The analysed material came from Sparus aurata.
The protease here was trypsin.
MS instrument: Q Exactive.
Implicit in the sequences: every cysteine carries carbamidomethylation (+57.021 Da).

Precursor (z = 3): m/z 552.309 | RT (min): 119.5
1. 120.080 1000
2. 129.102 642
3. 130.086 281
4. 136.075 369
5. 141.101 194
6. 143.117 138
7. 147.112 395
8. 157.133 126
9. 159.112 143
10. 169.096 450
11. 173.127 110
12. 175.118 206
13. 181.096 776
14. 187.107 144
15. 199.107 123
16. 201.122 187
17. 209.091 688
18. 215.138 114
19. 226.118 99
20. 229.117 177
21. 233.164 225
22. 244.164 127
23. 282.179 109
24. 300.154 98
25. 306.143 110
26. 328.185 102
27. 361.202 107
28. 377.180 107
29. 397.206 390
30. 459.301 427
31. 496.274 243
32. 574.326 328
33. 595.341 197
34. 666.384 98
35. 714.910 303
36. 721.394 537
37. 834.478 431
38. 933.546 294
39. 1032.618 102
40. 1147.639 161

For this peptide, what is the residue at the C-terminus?
Lysine, K.

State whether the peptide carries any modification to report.
No modifications to list.

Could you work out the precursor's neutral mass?
1653.905 Da, found by subtracting 1.00728 from the m/z and multiplying the difference by 3.

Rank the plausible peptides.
{"EPPALDVVIFDGVRK": "99%"}

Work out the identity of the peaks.
y1 (147.112), y4 (459.301), y5 (574.326), y6 (721.394), y6++ (361.202), y7 (834.478), y8 (933.546), y9 (1032.618), y10 (1147.639), y12++ (666.384), y13++ (714.910), y1-H2O (129.102), y1-NH3 (130.086), b2-H2O (209.091), b3-H2O (306.143), b4-H2O (377.180), a2 (199.107), PA-CO internal (141.101), PA internal (169.096), LD-CO internal (201.122), LD internal (229.117), PAL internal (282.179), ALD internal (300.154), LDV internal (328.185), PALD internal (397.206), PALDV internal (496.274), PALDVV internal (595.341), F immonium (120.080)

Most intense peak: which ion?
The m/z 120.080 peak is F immonium, meaning the immonium ion of phenylalanine.

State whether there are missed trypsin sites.
After R14; 1 in total.